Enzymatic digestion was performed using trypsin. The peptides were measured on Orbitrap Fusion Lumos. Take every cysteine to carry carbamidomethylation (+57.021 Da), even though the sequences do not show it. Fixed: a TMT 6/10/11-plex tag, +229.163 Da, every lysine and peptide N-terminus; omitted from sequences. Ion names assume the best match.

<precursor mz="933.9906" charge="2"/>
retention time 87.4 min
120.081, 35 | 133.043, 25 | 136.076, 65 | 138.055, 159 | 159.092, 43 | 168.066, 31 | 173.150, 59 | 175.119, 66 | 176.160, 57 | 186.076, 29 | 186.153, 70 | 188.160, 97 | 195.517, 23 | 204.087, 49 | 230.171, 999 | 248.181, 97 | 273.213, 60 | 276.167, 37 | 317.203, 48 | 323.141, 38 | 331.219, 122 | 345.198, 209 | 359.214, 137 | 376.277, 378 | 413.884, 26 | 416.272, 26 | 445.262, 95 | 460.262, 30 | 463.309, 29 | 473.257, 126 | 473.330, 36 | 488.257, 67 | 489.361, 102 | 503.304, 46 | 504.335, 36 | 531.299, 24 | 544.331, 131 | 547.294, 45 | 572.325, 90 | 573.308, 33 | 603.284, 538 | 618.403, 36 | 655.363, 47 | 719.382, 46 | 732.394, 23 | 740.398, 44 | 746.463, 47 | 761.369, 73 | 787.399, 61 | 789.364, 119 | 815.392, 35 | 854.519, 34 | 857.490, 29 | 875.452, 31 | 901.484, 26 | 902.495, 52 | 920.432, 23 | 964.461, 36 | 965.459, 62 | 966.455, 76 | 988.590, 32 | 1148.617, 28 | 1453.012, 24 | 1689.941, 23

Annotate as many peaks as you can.
133.043,immonium C(cam)
230.171,cleaved tag
317.203,a1
345.198,b1
376.277,y1
445.262,a2
473.257,b2
489.361,y2
544.331,a3
572.325,b3
618.403,y3
655.363,b4-64
746.463,y4
815.392,b5-64
857.490,y5-18
988.590,y6
1148.617,y7

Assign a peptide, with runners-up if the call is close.
- DQVM[Oxidation]CIEQEIK 99%

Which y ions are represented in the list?
y1, y2, y3, y4, y6 and y7.

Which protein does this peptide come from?
Signal transducer and activator of transcription 1 (Stat1, P42225), residues 151 to 161.

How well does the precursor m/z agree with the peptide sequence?
Calc. m/z 933.9889, error +1.8 ppm.

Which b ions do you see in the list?
b1, b2 and b3.